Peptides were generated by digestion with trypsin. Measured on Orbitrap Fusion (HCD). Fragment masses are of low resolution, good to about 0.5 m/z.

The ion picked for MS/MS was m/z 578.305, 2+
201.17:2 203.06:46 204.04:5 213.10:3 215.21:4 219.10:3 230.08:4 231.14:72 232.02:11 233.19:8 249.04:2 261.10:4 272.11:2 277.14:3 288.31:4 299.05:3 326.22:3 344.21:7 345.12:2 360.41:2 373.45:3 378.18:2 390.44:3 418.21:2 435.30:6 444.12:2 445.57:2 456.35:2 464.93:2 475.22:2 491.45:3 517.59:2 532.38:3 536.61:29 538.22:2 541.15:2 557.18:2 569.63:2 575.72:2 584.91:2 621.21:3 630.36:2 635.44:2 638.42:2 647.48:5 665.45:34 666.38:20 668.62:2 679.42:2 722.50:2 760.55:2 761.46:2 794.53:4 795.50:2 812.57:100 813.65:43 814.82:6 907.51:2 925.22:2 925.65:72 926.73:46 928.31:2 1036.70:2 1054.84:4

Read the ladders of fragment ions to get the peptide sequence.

Since the precursor at m/z 578.305 has charge 2+, its neutral mass is 1154.595 Da.

y ions: C-terminus first, starting mass water plus a proton (19.018):
y2 288.31: +269.29 = a gap (could be L/I + R, in either order)
y3 435.30: +146.99 = F
y4 536.61: +101.31 = T
y5 665.45: +128.84 = E
y6 812.57: +147.12 = F
y7 925.65: +113.08 = L/I
y8 1054.84: +129.19 = E
How far from the last y ion to MH+? 100.76 = T

In the b series, reading runs from the N-terminus and begins at a proton (1.007):
b2 231.14: +230.13 = a gap (could be D + D, or E + T, or M + V, in either order)
b3 344.21: +113.07 = L/I
b4 491.45: +147.24 = F

From these steps alone: TELFETF[gap 269.29]. Leu and Ile weigh the same, so both are written L.

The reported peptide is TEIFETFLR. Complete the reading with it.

LR accounts for the 269.29 gap (calc. 269.185).
Calculated mass 1154.597 Da; observed 1154.595 Da.

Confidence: confident, 99%
Peak assignments: y2 288.31, y3 435.30, y4 536.61, y5 665.45, y6 812.57, y7 925.65, y8 1054.84, b2 231.14, b3 344.21, b4 491.45, y5-H2O 647.48, y6-H2O 794.53, y7-H2O 907.51, b2-H2O 213.10, b3-H2O 326.22, a2 203.06, y6 isotope 813.65, y7 isotope 926.73